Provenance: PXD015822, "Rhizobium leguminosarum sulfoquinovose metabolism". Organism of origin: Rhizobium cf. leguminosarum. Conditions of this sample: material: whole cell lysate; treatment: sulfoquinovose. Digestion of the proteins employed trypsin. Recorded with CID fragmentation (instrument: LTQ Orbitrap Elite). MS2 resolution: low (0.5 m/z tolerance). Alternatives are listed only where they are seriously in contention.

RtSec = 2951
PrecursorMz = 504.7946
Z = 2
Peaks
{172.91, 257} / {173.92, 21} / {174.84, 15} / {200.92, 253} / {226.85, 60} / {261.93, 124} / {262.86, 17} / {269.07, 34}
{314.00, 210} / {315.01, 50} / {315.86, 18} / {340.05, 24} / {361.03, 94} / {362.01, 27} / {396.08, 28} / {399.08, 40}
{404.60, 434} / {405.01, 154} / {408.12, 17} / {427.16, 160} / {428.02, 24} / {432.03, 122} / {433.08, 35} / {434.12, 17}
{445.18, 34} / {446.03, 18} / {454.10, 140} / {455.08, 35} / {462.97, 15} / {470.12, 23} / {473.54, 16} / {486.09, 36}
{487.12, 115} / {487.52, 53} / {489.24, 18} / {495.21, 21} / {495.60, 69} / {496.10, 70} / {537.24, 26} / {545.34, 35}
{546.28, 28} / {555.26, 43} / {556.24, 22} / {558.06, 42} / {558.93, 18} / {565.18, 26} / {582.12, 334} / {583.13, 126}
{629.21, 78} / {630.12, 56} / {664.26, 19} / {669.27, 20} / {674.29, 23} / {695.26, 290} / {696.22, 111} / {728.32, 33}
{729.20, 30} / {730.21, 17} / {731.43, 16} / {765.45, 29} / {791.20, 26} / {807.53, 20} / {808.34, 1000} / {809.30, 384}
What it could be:
1) TVLLQNIAH	99%
Modifications: none | Chemical formula: C45H77N13O13 | Calculated monoisotopic mass: 1007.5764 Da | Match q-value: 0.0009 | Observed mass: 1007.575 Da | Order not fixed by the main ion series: T1-V2, I7-H9
Identified fragments:
- y3 +IAH, 340.05
- y4 +N, 454.10
- y5 +Q, 582.12
- y6 +L, 695.26
- y7 +L, 808.34
- y7²⁺, 404.60
- b2 +TV, 200.92
- b3 +L, 314.00
- b4 +L, 427.16
- b5 +Q, 555.26
- b6 +N, 669.27
- y5-NH3, 565.18
- b5-H2O, 537.24
- a2, 172.91
- b4 iso1, 428.02
- y4 iso1, 455.08
- y5 iso1, 583.13
- y6 iso1, 696.22
- y7 iso1, 809.30